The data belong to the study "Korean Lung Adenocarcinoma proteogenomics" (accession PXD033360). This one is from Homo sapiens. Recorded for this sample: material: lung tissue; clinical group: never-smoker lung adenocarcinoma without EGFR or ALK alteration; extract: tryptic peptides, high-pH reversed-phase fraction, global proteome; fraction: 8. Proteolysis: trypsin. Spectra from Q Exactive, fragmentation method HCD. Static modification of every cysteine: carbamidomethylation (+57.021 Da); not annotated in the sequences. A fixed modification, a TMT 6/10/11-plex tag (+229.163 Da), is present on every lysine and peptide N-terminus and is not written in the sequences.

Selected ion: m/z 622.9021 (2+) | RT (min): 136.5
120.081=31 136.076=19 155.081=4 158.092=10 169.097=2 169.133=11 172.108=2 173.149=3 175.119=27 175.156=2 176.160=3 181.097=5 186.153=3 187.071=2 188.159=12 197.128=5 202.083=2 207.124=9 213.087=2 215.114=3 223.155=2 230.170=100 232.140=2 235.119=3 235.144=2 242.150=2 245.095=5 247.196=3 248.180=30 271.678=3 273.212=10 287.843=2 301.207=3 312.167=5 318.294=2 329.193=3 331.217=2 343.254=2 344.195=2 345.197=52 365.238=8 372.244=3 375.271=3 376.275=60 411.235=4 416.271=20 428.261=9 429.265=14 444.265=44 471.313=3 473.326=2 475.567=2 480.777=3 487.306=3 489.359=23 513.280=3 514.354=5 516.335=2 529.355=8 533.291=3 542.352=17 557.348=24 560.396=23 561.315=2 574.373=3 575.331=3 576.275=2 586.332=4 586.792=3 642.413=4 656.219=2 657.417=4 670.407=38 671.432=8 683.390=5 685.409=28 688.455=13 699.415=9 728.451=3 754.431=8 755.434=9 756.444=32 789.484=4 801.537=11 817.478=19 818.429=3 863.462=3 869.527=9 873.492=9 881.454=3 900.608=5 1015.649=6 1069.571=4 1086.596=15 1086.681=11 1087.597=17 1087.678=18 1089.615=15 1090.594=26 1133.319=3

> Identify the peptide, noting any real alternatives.
DVIQAIK
Probability: 99%

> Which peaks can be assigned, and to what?
- y1 +K, 376.275
- y2 +I, 489.359
- y3 +A, 560.396
- y4 +Q, 688.455
- y5 +I, 801.537
- y6 +V, 900.608
- b1 +D, 345.197
- b2 +V, 444.265
- b3 +I, 557.348
- b4 +Q, 685.409
- b5 +A, 756.444
- b6 +I, 869.527
- y4-NH3, 671.432
- a2, 416.271
- a3, 529.355
- a4, 657.417
- a5, 728.451
- intact tag, 230.170

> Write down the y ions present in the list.
y1, y2, y3, y4, y5 and y6.

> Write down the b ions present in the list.
b1, b2, b3, b4, b5 and b6.

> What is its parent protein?
1-phosphatidylinositol 4,5-bisphosphate phosphodiesterase beta-4 (PLCB4, Q15147), residues 387 to 393.